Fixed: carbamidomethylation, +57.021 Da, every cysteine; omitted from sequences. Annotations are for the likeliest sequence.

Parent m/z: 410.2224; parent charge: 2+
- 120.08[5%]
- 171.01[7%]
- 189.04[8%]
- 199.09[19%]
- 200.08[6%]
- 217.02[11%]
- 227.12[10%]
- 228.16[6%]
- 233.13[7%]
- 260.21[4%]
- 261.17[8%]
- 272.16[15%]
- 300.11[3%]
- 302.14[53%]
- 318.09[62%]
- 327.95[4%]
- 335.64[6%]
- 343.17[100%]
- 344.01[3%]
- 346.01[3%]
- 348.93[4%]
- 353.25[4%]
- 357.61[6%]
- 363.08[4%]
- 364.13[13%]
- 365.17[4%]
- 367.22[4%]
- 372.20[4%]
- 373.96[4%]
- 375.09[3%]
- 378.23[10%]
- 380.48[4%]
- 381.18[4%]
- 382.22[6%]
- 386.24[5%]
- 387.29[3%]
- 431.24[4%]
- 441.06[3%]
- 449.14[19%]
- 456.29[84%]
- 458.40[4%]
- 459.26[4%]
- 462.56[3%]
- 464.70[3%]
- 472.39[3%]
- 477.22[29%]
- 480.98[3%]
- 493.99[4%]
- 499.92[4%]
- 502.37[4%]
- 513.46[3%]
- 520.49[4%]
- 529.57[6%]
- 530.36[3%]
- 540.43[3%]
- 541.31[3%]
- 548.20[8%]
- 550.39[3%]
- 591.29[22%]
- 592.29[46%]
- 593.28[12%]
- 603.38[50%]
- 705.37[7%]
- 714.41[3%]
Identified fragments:
mz,ion
272.16,y2 +PR
343.17,y3 +A
456.29,y4 +I
603.38,y5 +F
302.14,y5++
217.02,b2 +S(fo)T
364.13,b3 +F
477.22,b4 +I
548.20,b5 +A
199.09,b2-H2O
189.04,a2
120.08,immonium F
365.17,b3 iso1
Hits:
- S(fo)TFIAPR (prob. 0.35)
- ST(fo)FIAPR (prob. 0.35)
- (fo)-STFIAPR (prob. 0.20)

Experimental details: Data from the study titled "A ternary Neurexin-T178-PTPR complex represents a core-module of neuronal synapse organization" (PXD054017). Organisms in this study: Mus musculus and Rattus norvegicus. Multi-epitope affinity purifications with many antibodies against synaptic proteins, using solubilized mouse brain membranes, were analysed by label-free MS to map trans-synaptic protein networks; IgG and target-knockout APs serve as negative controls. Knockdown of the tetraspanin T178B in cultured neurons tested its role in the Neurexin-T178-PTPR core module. Recorded for this sample: material: brain membrane fraction; treatment: affinity purification with anti-NRX1-3; method: Orbitrap Elite, CID top10. Digestion: trypsin. Fragmentation: CID. The fragment scans are low resolution (about ±0.5 m/z).